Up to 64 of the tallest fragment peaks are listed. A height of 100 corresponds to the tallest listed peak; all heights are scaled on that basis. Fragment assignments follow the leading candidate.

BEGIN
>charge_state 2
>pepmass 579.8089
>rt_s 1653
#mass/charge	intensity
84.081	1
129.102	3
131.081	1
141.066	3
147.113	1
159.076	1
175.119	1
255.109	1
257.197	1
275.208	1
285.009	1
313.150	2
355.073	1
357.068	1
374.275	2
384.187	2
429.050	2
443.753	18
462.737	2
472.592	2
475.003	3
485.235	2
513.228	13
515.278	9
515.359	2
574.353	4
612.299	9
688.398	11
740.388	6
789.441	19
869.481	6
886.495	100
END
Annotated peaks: 84.081 K-NH3 immonium; 129.102 y1-H2O; 131.081 a2; 141.066 b2-H2O; 147.113 y1; 159.076 b2; 255.109 b3-H2O; 257.197 y2-H2O; 275.208 y2; 313.150 int. TNP; 374.275 y3; 384.187 int. PTNA; 443.753 y8 2+; 513.228 int. PTNAE; 574.353 y5; 612.299 int. PTNAEV; 688.398 y6; 789.441 y7; 886.495 y8
Possible peptides:
#1 GTNPTNAEVKK [0.99]
Monoisotopic mass: 1157.6041 Da
Error: -0.7 ppm
Bonds covered: 8 of 10
Protein's organism: Mus musculus
Observed mass: 1157.603 Da
Termini: one end was not made by the enzyme

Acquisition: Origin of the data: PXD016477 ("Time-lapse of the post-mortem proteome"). The sample originates from Mus musculus. Experimental condition: strain: CBB6F1; material: mandible (dentary); genotype: wild type; treatment: post-mortem at 21 °C; time: 24 h post-mortem. The proteins were cleaved with trypsin. Data acquired on Q Exactive.